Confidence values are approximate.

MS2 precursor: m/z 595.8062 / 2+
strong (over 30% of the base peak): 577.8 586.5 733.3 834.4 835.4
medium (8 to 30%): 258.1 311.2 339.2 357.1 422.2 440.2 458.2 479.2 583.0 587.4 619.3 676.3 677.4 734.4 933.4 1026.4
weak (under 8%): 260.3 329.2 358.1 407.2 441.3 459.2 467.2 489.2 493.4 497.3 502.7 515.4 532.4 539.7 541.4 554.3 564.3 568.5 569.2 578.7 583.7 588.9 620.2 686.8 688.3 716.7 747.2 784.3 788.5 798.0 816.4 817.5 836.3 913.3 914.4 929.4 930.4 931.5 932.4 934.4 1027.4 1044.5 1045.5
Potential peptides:
1. EGAVTGGPDFIK	0.99
Modifications: none; Molecular formula: C53H83N13O18; Intensity explained: 68%; Cleavages seen: 7 of 11; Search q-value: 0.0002; From protein: TPM domain-containing protein (KP509_05G027600, A0A8T2USN3); Taxon: Ceratopteris richardii; Neutral mass: 1189.598 Da; Residues the ladder does not order: E1-A3, P8-D9, I11-K12
What each peak is: y8 834.4 | y7 733.3 | y8 iso1 835.4 | parent-H2O^2+ 586.5 | b5-H2O 440.2 | y7 iso1 734.4 | y6 676.3 | y9 933.4 | b5 458.2 | b11-H2O 1026.4 | b4 357.1 | y5 619.3 | y6 iso1 677.4 | b3 258.1 | y9 iso1 934.4 | b10-H2O 913.3 | a4 329.2 | y8-H2O 816.4 | b7-H2O 554.3 | b5-H2O iso1 441.3 | b11-H2O iso1 1027.4 | b10 931.5 | y5 iso1 620.2 | y2 260.3 | b10-H2O iso1 914.4 | b6-H2O 497.3 | b4 iso1 358.1 | y3 407.2 | b9 784.3 | y8-H2O iso1 817.5 | b5 iso1 459.2 | b10 iso1 932.4

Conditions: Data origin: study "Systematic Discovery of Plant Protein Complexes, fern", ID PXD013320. In terms of species, the sample is from Ceratopteris richardii. Conditions of this sample: run type: fraction series; material: frond extract; extract: native extract, size exclusion chromatography. Protease used: trypsin. Instrument: Orbitrap Fusion. The fragment scans are low resolution (about ±0.5 m/z).